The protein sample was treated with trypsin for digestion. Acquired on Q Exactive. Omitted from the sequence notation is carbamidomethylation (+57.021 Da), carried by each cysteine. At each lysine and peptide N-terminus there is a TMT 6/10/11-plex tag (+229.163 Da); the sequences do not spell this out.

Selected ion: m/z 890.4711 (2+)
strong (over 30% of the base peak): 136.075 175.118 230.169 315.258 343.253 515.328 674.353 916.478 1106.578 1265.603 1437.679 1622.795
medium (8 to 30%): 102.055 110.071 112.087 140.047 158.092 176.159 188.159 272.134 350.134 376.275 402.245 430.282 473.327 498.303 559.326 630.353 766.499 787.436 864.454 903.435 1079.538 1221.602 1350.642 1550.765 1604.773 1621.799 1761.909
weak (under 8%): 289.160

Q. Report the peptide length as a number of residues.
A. Residues: 13.

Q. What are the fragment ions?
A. 102.055: Imm-E, 112.087: Imm-R-NH3, 136.075: Imm-Y, 158.092: y1-NH3, 175.118: y1, 230.169: whole tag, 272.134: y2-NH3, 289.160: y2, 315.258: a1, 343.253: b1, 350.134: int. YAD, 402.245: y3, 430.282: b2, 498.303: y4-NH3, 515.328: y4, 559.326: b3, 630.353: y5, 674.353: b4, 787.436: b5, 864.454: y7, 916.478: b6, 1079.538: b7, 1106.578: y9, 1221.602: y10, 1265.603: b9, 1350.642: y11, 1437.679: y12

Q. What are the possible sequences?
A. LSEDLEYADILNR
ID confidence: 99%
Not ruled out: none

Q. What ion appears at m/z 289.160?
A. m/z 289.160 represents y2, namely the last 2 residues (NR), charge 1+.

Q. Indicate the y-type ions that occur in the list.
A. y1, y2, y3, y4, y5, y7, y9, y10, y11 and y12.

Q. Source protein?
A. Oxysterol-binding protein (NEMVEDRAFT_v1g185477, A7S4A2), residues 87 to 99.